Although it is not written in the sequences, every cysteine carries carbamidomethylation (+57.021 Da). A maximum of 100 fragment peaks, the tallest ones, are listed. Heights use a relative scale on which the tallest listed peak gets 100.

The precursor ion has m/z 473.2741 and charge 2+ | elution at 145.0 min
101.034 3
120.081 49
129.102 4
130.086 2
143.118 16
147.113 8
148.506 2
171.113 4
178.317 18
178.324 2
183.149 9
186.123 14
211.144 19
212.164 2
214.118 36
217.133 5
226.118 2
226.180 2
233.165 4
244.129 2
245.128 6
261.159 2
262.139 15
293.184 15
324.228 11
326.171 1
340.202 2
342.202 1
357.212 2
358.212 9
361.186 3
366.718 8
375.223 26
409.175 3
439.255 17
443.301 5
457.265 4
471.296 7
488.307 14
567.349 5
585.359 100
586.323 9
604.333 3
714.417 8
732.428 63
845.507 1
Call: [+43.0058]-GIFPLLDK
Confidence: 0.45
Runners-up: [+43.0058]-GLFPLLDK (prob. 0.45)
Peak labels (first sequence): b1 (101.03), imm. F (120.08), y1-H2O (129.10), y1-NH3 (130.09), y1 (147.11), int(PL-CO) (183.15), a2 (186.12), int(PL) (211.14), b2 (214.12), int(FP-CO) (217.13), int(IF-CO) (233.17), y2-H2O (244.13), int(FP) (245.13), int(IF) (261.16), y2 (262.14), y5 2+ (293.18), int(PLL) (324.23), int(LLD) (342.20), y3-H2O (357.21), int(IFP) (358.21), b3 (361.19), y6 2+ (366.72), y3 (375.22), int(PLLD) (439.26), int(IFPL) (471.30), y4 (488.31), y5-H2O (567.35), y5 (585.36), y6-H2O (714.42), y6 (732.43), y7 (845.51)

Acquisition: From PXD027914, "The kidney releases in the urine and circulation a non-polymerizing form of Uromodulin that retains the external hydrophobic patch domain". Sample conditions: organism: Homo sapiens; method: Orbitrap Fusion Lumos, trypsin digest, EThcD. Protein cleavage by trypsin. Fragment ions were generated by HCD.